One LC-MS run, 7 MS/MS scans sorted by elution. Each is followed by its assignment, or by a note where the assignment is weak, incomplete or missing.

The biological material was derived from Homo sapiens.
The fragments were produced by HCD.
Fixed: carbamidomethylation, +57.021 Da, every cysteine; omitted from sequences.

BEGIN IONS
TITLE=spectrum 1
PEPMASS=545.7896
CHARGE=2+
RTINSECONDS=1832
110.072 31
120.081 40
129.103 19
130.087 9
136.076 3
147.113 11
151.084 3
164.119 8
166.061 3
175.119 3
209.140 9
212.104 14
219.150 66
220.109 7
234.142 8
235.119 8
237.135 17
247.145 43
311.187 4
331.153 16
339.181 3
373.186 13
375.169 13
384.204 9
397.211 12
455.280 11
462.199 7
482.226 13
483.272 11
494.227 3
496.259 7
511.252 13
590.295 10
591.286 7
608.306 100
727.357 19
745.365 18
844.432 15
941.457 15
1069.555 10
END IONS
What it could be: {"VFVHPNYSK": 0.99}
Monoisotopic mass: 1089.5607 Da
Peak labels: y5 608.306 | a2 219.150 | b2 247.145 | immonium F 120.081 | immonium H 110.072 | y6-H2O 727.357 | y1-H2O 129.103 | y6 745.365 | internal-VH 237.135 | y7 844.432 | internal-PN 212.104 | internal-PNY 375.169 | y4 511.252 | y6^2+ 373.186 | y3 397.211 | y1 147.113 | a4 455.280 | b4 483.272 | y5-H2O 590.295 | y1-NH3 130.087 | internal-FVH 384.204 | internal-VH-CO 209.140 | internal-HP 235.119 | internal-PNYS 462.199 | y8^2+ 496.259 | y4-NH3 494.227 | immonium Y 136.076

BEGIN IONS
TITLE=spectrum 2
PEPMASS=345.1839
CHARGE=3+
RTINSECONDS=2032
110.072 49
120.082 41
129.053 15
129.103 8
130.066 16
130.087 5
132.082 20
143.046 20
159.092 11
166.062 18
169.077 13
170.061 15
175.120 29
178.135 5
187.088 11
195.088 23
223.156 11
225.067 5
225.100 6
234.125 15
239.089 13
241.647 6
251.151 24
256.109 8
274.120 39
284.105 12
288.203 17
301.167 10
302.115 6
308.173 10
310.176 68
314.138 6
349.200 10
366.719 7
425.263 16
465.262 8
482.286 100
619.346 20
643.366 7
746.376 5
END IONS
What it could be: {"DWIHGHIR": 0.99}
Monoisotopic mass: 1032.5253 Da
Peak labels: y4 482.286 | y5^2+ 310.176 | immonium H 110.072 | a2 274.120 | y1 175.120 | internal-IH 251.151 | internal-HG 195.088 | y5 619.346 | y2 288.203 | y3 425.263 | b2-H2O 284.105 | immonium W 159.092 | internal-IH-CO 223.156 | internal-IHG 308.173 | y4-NH3 465.262 | y6^2+ 366.719 | y4^2+ 241.647 | b2 302.115

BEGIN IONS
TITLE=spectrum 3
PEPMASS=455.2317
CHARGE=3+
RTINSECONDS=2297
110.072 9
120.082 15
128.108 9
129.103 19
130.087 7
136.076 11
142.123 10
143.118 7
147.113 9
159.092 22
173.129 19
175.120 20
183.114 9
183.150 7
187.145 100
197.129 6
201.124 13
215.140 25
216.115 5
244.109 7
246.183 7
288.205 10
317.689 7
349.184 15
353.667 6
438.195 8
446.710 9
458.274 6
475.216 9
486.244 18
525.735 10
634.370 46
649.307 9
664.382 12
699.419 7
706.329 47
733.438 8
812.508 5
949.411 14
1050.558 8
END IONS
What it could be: {"TLVTGWGYHSSR": 0.99}
Monoisotopic mass: 1362.6680 Da
Peak labels: a2 187.145 | y6 706.329 | b2 215.140 | immonium W 159.092 | y1 175.120 | internal-VT-CO 173.129 | y4 486.244 | y3 349.184 | internal-VT 201.124 | immonium Y 136.076 | y8^2+ 475.216 | y7^2+ 446.710 | internal-VT-H2O 183.114 | immonium H 110.072 | y5 649.307 | y7-NH3^2+ 438.195 | internal-GW 244.109 | y6^2+ 353.667 | b2-H2O 197.129 | internal-GW-CO 216.115

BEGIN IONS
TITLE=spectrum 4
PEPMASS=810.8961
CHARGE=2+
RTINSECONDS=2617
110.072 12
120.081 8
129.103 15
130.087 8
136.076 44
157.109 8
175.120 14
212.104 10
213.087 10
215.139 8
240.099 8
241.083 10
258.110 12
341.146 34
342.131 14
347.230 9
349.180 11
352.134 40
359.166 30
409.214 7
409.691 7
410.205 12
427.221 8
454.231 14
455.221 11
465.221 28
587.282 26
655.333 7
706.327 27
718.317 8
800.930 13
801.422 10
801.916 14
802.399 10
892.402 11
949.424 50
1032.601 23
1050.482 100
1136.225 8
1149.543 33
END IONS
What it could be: {"QETLVTGWGYHSSR": 0.99}
Monoisotopic mass: 1619.7692 Da
Peak labels: y9 1050.482 | y8 949.424 | immonium Y 136.076 | b3-H2O 341.146 | y10 1149.543 | y6 706.327 | y1 175.120 | b4-H2O 454.231 | b3-NH3 342.131 | b2 258.110 | immonium H 110.072 | y3 349.180 | y7 892.402 | b4-NH3 455.221 | b2-NH3 241.083 | internal-TL 215.139 | b2-H2O 240.099 | y1-H2O 157.109 | b6-NH3 655.333

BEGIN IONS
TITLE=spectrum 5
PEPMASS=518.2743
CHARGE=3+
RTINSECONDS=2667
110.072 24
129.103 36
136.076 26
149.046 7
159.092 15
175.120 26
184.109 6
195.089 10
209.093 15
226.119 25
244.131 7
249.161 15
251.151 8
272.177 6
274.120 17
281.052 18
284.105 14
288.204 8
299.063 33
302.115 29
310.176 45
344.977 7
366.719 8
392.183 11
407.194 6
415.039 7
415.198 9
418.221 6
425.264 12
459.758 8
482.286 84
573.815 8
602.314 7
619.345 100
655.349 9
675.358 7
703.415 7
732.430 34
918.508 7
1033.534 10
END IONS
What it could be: {"SRYLDWIHGHIR": 0.90}
Monoisotopic mass: 1551.8059 Da
Peak labels: y5 619.345 | y4 482.286 | y5^2+ 310.176 | y6 732.430 | internal-DW 302.115 | immonium Y 136.076 | y1 175.120 | immonium H 110.072 | internal-DW-CO 274.120 | immonium W 159.092 | y3 425.264 | internal-YLD 392.183 | y8 1033.534 | internal-HG 195.089 | y10^2+ 655.349 | internal-LDW 415.198 | y6^2+ 366.719 | y2 288.204 | y9^2+ 573.815 | y7^2+ 459.758 | internal-IH 251.151 | y7 918.508 | y5-NH3 602.314

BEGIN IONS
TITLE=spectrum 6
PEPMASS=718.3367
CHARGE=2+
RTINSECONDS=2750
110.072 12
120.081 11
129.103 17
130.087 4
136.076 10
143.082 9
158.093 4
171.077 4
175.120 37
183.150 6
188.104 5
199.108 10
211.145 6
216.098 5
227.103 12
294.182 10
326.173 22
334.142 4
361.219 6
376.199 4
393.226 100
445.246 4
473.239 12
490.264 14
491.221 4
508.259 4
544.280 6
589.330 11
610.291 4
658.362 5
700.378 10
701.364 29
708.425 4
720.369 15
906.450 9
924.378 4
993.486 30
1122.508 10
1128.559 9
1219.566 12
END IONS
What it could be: {"NTPESWMVESVR at M+1": 0.85}
Monoisotopic mass: 1433.6609 Da
Peak labels: y1 175.120 | y8 993.486 | y6 720.369 | y4 490.264 | y10 1219.566 | y4-NH3 473.239 | y5 589.330 | y9 1122.508 | y7 906.450 | y3 361.219 | b2 216.098 | a2 188.104 | y1-NH3 158.093 | y10^2+ 610.291

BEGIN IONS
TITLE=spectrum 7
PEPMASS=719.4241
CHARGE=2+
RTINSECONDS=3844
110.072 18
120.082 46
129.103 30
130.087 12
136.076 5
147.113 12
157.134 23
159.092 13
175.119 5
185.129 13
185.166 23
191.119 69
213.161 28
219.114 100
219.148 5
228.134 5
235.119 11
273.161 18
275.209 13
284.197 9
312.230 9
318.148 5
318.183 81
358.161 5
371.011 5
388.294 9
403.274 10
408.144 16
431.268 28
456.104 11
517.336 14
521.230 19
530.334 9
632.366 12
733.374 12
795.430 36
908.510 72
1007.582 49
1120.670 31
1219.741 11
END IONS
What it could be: {"AFVLVLYDELKK": 0.50, "AFVLVLYDEIKK": 0.50}
Peak labels (first sequence): b2 219.114 | b3 318.183 | y7 908.510 | a2 191.119 | y8 1007.582 | immonium F 120.082 | y6 795.430 | y9 1120.670 | y1-H2O 129.103 | b4 431.268 | internal-VL 213.161 | internal-VL-CO 185.166 | internal-LYDE 521.230 | internal-YDE 408.144 | y4 517.336 | y2 275.209 | y1-NH3 130.087 | y1 147.113 | y5 632.366 | y10 1219.741 | a4 403.274 | y3 388.294 | internal-VLV 312.230 | b5 530.334 | immonium Y 136.076 | internal-DEL 358.161